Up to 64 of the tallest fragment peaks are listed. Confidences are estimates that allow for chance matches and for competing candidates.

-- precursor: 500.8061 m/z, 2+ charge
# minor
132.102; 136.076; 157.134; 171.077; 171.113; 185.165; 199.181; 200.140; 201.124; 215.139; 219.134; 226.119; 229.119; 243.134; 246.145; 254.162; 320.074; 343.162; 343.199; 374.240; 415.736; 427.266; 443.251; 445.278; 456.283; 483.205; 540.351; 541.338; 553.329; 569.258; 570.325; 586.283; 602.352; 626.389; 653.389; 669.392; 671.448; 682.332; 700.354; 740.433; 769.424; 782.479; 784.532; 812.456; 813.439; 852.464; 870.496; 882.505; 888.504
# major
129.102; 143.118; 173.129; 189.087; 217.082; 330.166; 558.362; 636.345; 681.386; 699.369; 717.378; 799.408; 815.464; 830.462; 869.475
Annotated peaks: y1 132.102 | y2 246.145 | y3 374.240 | y4 445.278 | y5 558.362 | y6 671.448 | y7 784.532 | b2 217.082 | b3 330.166 | b4 443.251 | y2-NH3 229.119 | y4-H2O 427.266 | y5-NH3 541.338 | a2 189.087
Interpretation: SELLLAKNI
Posterior probability: 99%
Precursor mass error: +1.2 ppm
Share of listed intensity explained: 20%
Backbone bonds with an ion: 7 of 8
Protein match: Arf-GAP with SH3 domain, ANK repeat and PH domain-containing protein 2 (ASAP2, O43150)
Position in protein: 484-492
Taxon: Homo sapiens
Another precursor seems to contribute: GLIDKVNEL [z=2] - b2 171.113 | y5 602.352 | b6 626.389 | y6 717.378 | b7 740.433 | y7 830.462 | b8 869.475

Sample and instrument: The sample originates from Homo sapiens. Conditions of this sample: material: primary tumor tissue (large intestine); clinical group: mucinous adenocarcinoma; extract: HLA class I peptides (W6/32 immunoprecipitation). Peptides analyzed as is, no protease digest. Mass spectrometer used: Orbitrap Ascend.